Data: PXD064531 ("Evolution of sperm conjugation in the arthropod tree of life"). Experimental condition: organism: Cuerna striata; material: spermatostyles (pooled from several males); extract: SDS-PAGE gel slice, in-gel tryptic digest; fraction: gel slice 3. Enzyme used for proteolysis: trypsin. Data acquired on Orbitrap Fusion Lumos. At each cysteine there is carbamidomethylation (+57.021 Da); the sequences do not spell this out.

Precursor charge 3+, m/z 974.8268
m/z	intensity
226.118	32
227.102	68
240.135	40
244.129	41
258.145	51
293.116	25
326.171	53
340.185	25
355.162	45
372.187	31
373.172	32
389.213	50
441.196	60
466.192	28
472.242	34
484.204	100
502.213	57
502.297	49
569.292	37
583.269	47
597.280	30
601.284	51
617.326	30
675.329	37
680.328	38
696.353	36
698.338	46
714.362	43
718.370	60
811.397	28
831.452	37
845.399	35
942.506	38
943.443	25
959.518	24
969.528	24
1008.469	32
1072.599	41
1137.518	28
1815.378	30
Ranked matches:
- EDKEVLPEVDKEFYEIQITDLNQK [90%]
Calculated monoisotopic mass: 2921.4546 Da
Mass error: +1.4 ppm
Matched intensity: 73%
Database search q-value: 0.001
Source protein: Cilia- and flagella-associated protein 157 (g.14598, A0A1B6G5B9)
Order not fixed by the main ion series: E1-K3, P7-E15, N22-K24
Ions assigned: 227.10 (int PE), 244.13 (int DK), 258.15 (y2-NH3), 326.17 (int PEV), 340.19 (int LPE), 355.16 (b3-H2O), 372.19 (y3-NH3), 373.17 (b3), 389.21 (y3), 441.20 (int PEVD), 472.24 (int DKEV), 484.20 (b4-H2O), 502.21 (b4), 502.30 (y4), 569.29 (int PEVDK), 583.27 (b5-H2O), 601.28 (b5), 617.33 (y5), 696.35 (b6-H2O), 698.34 (int PEVDKE), 714.36 (b6), 718.37 (y6), 831.45 (y7), 959.52 (y8), 1072.60 (y9), 1137.52 (b10-NH3)